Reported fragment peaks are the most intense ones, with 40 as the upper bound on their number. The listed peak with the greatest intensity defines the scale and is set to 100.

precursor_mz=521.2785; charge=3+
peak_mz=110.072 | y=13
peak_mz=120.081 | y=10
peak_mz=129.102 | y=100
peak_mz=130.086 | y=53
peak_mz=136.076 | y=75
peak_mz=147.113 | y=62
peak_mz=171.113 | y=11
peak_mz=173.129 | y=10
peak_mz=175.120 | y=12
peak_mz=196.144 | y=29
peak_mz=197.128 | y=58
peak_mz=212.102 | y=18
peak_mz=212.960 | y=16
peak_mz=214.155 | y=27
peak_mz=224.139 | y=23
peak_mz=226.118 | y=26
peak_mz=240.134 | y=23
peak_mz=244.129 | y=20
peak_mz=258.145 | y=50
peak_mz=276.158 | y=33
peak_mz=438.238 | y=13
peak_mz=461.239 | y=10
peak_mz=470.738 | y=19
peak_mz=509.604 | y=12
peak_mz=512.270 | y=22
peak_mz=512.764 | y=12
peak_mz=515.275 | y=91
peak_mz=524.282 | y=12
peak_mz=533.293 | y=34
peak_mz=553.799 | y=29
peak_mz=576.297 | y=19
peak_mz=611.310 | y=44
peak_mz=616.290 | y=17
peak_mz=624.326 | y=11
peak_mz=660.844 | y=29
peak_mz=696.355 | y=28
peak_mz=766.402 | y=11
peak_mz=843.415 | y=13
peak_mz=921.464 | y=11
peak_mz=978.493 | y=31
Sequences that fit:
#1 QLVDKGPQYGTVEK (99%)
Elemental formula: C69H112N18O23
Calculated mass: 1560.8148 Da
Matched intensity: 70%
Organism: Bos taurus
Marked peaks: 129.102 (y(1)-18), 130.086 (y(1)-17), 136.076 (imm. Y), 147.113 (y(1)), 214.155 (a(2)), 224.139 (b(2)-18), 226.118 (PQ internal), 244.129 (DK internal), 258.145 (y(2)-18), 276.158 (y(2)), 438.238 (b(4)-18), 461.239 (y(8)^2+), 515.275 (b(9)^2+), 533.293 (y(5)), 553.799 (y(10)^2+), 611.310 (y(11)^2+), 624.326 (b(6)-17), 660.844 (y(12)^2+), 696.355 (y(6)), 921.464 (y(8)), 978.493 (y(9))

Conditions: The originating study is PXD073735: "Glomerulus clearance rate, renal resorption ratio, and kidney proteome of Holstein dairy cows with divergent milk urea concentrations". Organism of origin: Bos taurus. Sample conditions: strain: German Holstein; material: kidney cortex and medulla; medium: total mixed ration, 15% crude protein. Proteins were proteolysed with trypsin. The experiment used Q Exactive HF as its mass spectrometer.